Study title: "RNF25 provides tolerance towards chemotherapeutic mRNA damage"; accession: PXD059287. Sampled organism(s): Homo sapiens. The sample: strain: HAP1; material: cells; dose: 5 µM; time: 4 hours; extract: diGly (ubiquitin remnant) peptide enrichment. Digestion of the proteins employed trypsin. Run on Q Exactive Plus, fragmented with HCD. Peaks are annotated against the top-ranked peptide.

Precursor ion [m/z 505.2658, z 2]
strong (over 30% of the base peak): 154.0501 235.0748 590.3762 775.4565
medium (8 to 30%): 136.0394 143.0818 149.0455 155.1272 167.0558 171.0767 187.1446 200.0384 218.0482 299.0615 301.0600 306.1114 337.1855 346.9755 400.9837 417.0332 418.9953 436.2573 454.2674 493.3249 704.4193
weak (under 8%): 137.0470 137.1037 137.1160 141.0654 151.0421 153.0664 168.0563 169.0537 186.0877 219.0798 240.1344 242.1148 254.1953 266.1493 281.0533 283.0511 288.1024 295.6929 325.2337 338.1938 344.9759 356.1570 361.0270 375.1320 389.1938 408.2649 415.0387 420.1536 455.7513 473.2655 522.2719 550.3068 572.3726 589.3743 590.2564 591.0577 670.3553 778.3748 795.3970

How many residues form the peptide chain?
The peptide is 10 residues long.

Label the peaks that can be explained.
mz,ion
590.38,y6
235.07,b2
775.46,y8
171.08,b2-CH4SO
704.42,y7
337.19,int PPAA
493.32,y5
306.11,b3
155.13,y1
436.26,int PPAAV
473.27,precursor-CH4SO²⁺
356.16,b4-CH4SO
254.20,y2
266.15,int PPA
137.12,y1-H2O
242.11,b3-CH4SO
295.69,y6²⁺
240.13,int PAA
325.23,y3
288.10,b3-H2O
420.15,b4

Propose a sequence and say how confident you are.
* SM[Oxidation]ANPPAAVK[Label:13C(6)15N(2)]	firm, 99%